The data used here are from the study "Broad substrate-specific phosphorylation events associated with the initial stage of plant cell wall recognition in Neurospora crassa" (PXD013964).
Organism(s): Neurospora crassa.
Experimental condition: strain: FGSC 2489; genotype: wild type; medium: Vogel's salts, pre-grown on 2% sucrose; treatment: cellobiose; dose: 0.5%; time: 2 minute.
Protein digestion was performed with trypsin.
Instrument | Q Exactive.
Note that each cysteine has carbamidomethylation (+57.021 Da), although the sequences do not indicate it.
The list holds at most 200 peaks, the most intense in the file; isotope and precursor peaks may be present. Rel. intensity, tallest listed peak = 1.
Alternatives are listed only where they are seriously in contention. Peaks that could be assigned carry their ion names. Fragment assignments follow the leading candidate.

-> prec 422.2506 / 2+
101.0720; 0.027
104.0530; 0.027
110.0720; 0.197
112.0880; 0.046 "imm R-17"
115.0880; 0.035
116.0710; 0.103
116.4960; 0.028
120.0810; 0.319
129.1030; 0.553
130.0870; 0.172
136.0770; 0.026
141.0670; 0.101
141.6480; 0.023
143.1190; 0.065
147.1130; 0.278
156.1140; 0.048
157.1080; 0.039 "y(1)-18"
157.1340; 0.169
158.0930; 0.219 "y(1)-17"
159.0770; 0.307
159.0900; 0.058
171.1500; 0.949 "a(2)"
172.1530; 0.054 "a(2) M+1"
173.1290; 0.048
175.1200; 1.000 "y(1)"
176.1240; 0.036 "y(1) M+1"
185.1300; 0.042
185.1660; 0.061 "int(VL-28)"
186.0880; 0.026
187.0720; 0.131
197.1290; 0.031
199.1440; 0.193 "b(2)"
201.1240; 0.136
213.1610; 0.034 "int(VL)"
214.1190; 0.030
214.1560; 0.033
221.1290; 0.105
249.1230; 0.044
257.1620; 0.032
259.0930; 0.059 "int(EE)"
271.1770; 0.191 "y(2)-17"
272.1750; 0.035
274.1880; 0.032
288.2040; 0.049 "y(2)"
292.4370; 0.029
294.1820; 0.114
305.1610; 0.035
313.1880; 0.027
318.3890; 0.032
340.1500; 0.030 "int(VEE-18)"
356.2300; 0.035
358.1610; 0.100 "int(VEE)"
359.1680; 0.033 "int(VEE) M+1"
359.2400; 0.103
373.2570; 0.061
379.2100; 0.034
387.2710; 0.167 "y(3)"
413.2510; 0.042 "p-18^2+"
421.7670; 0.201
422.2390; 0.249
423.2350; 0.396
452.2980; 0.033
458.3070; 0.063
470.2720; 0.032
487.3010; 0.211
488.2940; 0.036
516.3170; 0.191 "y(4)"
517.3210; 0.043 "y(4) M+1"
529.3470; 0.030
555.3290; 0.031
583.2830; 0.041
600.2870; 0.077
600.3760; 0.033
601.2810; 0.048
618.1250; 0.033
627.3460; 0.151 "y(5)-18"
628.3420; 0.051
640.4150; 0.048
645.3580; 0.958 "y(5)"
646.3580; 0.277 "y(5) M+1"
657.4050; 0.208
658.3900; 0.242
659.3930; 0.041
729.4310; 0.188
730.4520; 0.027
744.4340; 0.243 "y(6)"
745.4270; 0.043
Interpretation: VVEEVLR
Assignment confidence: confident, 99%
Calculated mass: 842.4862 Da
Error: +0.6 ppm
Intensity explained: 46%
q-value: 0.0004
Source protein: C-myc binding protein (NCU02963, Q7SH06)
Species: Neurospora crassa
Stretches of unproven order: none